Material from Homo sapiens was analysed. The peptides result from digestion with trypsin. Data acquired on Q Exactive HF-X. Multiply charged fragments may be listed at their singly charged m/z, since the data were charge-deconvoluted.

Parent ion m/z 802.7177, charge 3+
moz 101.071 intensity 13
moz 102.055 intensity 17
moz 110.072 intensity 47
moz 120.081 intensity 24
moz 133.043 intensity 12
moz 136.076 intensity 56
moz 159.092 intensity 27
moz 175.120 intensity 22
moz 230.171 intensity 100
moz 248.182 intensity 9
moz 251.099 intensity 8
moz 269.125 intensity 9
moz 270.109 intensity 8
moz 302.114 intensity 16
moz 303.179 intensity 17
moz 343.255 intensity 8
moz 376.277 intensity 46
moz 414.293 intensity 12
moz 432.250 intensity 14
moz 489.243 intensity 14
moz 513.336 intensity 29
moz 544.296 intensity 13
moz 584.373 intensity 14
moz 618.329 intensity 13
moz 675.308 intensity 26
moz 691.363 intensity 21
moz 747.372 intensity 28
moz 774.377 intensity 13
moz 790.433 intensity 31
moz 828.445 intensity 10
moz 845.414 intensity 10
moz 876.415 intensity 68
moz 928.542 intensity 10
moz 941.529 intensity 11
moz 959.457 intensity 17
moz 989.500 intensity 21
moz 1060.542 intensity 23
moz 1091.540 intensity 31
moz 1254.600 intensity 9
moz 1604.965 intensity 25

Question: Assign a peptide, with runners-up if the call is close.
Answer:
1) (tmt)-MAWEEIAQC(cam)VNAVGEGEQR | secure, 99%

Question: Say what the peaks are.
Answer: 101.071 imm(Q), 102.055 imm(E), 133.043 imm(C(cam)), 159.092 imm(W), 175.120 y1, 230.171 cleaved tag, 303.179 y2, 432.250 b2, 489.243 y4, 618.329 b3, 675.308 y6, 747.372 b4, 774.377 y7, 845.414 y8, 876.415 b5, 959.457 y9, 989.500 b6, 1060.542 b7

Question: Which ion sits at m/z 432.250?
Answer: The peak at m/z 432.250 comes from b2, that is, the first 2 residues (MA), charge 1+.

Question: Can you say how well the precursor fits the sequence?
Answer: m/z (calc) = 802.7175; error = +0.2 ppm.